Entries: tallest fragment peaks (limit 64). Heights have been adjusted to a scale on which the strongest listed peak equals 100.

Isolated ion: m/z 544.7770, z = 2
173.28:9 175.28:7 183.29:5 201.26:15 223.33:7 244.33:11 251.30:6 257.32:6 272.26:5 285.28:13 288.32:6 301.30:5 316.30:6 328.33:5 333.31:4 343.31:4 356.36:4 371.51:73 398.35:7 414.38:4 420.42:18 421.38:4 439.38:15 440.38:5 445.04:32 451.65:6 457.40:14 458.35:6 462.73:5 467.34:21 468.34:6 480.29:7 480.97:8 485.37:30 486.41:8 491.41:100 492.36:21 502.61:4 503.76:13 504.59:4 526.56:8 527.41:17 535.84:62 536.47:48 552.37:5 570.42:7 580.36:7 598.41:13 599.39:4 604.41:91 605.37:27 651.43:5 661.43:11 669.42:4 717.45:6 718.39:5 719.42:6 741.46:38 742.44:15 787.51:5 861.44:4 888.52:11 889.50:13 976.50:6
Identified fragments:
175.28: y_1 +R
333.31: y_3 +TG
420.42: y_4 +S
491.41: y_5 +A
604.41: y_6 +I
741.46: y_7 +H
371.51: y_7++
888.52: y_8 +F
445.04: y_8++
201.26: b_2 +EA
485.37: b_4 +FH
598.41: b_5 +I
669.42: b_6 +A
316.30: y_3-NH3
183.29: b_2-H2O
467.34: b_4-H2O
580.36: b_5-H2O
651.43: b_6-H2O
173.28: a_2
457.40: a_4
570.42: a_5
535.84: parent-H2O++
421.38: y_4 isotope
468.34: b_4-H2O isotope
486.41: b_4 isotope
492.36: y_5 isotope
599.39: b_5 isotope
605.37: y_6 isotope
742.44: y_7 isotope
ID: EAFHIASTGR
How sure: confident
Calculated monoisotopic mass: 1087.5411 Da | Precursor mass error: -1.5 ppm | Share of listed intensity explained: 69% | Neutral mass: 1087.539 Da

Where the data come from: Pooled cell aggregates bead-beaten, 30 kDa filter washed, FASP with DTT/iodoacetamide and trypsin; nanoLC C18 30 min gradient, Orbitrap Fusion Lumos positive ESI data-dependent acquisition, label-free. Recorded for this sample: organism: enrichment culture (Acetobacterium wieringae and Comamonas sp.); material: cells; medium: H2/bicarbonate minimal medium; treatment: no isoprene; time: 10 days. Digestion protease: trypsin. The peptide ions were fragmented by HCD; the mass spectrometer was Orbitrap Fusion Lumos. Fragment tolerance: 0.5 m/z.